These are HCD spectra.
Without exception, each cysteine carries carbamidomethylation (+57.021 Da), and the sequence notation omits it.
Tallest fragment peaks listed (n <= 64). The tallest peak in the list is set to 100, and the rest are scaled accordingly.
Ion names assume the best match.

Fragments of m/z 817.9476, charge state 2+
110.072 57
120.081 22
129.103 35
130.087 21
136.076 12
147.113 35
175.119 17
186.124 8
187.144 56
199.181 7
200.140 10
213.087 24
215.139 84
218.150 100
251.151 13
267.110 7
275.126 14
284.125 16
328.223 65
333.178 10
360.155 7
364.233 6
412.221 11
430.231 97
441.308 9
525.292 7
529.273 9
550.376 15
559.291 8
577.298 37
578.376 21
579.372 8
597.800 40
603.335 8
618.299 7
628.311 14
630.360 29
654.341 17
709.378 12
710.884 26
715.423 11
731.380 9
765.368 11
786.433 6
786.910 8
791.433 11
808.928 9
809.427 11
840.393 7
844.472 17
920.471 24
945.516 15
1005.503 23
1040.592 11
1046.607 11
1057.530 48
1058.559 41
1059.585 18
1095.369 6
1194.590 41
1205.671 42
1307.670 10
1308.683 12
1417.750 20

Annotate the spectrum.
m/z 147.113: y(1)+
m/z 218.150: y(2)+
m/z 333.178: y(3)+
m/z 430.231: y(4)+
m/z 577.298: y(5)+
m/z 791.433: y(7)+
m/z 920.471: y(8)+
m/z 1057.530: y(9)+
m/z 529.273: y(9)++
m/z 1194.590: y(10)+
m/z 597.800: y(10)++
m/z 1307.670: y(11)+
m/z 654.341: y(11)++
m/z 710.884: y(12)++
m/z 215.139: b(2)+
m/z 328.223: b(3)+
m/z 441.308: b(4)+
m/z 715.423: b(6)+
m/z 844.472: b(7)+
m/z 945.516: b(8)+
m/z 1205.671: b(10)+
m/z 603.335: b(10)++
m/z 1417.750: b(12)+
m/z 709.378: b(12)++
m/z 129.103: y(1)-H2O+
m/z 130.087: y(1)-NH3+
m/z 200.140: y(2)-H2O+
m/z 412.221: y(4)-H2O+
m/z 559.291: y(5)-H2O+
m/z 1040.592: b(9)-H2O+
m/z 187.144: a(2)+
m/z 213.087: internal PD
m/z 251.151: internal IH
m/z 267.110: internal HE
m/z 275.126: internal HH
m/z 284.125: internal PDA
m/z 360.155: internal FPD
m/z 364.233: internal IIH
m/z 110.072: H immonium
m/z 120.081: F immonium
m/z 1308.683: y(11)+ isotope

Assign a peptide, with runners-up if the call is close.
1) TIIIHHETIFPDAK (confidence 99%)

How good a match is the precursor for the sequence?
Since the calculated m/z is 817.9487, the error works out to -1.3 ppm.

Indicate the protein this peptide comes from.
SLIT-ROBO Rho GTPase-activating protein 1 (SRGAP1, Q7Z6B7), residues 685 to 698.

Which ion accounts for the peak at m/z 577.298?
The signal at m/z 577.298 corresponds to y(5)+, namely the last 5 residues (FPDAK), charge 1+.